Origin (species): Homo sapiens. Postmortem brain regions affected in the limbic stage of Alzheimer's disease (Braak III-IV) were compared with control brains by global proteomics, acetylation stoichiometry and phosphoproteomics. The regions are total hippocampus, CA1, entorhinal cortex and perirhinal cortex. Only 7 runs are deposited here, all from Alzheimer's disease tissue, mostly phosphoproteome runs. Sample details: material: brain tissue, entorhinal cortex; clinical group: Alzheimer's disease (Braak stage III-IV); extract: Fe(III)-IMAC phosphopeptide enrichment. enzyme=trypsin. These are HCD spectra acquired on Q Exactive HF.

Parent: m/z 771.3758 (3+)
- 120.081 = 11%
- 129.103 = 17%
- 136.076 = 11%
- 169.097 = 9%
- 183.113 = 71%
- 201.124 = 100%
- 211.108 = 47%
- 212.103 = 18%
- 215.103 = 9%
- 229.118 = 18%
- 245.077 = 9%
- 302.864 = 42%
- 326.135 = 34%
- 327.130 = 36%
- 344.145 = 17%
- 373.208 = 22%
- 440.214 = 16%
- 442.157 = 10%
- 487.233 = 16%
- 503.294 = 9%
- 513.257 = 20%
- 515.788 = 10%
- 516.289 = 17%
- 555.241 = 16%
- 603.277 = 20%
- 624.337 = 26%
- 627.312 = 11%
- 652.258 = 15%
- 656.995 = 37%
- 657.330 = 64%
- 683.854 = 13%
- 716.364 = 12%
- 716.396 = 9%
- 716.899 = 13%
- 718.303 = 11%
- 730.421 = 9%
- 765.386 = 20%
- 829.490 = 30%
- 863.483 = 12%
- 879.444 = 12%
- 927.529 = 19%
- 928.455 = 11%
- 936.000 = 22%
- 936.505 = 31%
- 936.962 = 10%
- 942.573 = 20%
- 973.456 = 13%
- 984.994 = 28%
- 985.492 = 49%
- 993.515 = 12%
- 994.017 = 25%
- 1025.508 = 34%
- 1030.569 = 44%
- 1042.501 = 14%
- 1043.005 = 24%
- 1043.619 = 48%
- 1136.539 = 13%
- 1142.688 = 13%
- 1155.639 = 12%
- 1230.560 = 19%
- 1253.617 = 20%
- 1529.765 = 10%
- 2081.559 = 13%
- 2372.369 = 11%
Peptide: EVDPNDLYIVEPLKFS(+79.97)PEK
How sure: 0.99
Close rivals: nothing close
Molecular formula: C103H159N22O36P; Calculated monoisotopic mass: 2311.1025 Da; Intensity explained: 67%; Backbone bonds with an ion: 9 of 18; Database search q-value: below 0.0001; Species: Homo sapiens; Neutral mass: 2311.106 Da
Fragment matches:
120.081 immonium F
129.103 y1-H2O+
136.076 immonium Y
201.124 a2+
211.108 b2-H2O+
212.103 internal PN
215.103 internal VD
229.118 b2+
326.135 b3-H2O+
327.130 internal DPN
344.145 b3+
373.208 y3+
440.214 internal PNDL
442.157 internal DPND
513.257 y8++
555.241 b5+
603.277 internal PNDLY
627.312 y10++
652.258 b6-H2O+
656.995 y16+++
657.330 y16+++ iso1
683.854 y11++
716.364 internal PNDLYI
716.396 y12-H3PO4++
716.899 y12-H3PO4++ iso1
765.386 y12++
879.444 y14++
927.529 y8-H3PO4+
928.455 y7+
936.000 y16-H3PO4++
936.505 y16-H3PO4++ iso1
984.994 y16++
985.492 y16++ iso1
993.515 y17-H3PO4++
994.017 y17-H3PO4++ iso1
1025.508 y8+
1042.501 y17++
1043.005 y17++ iso1
1136.539 y9-H2O+
1155.639 y10-H3PO4+
1253.617 y10+
1529.765 y12+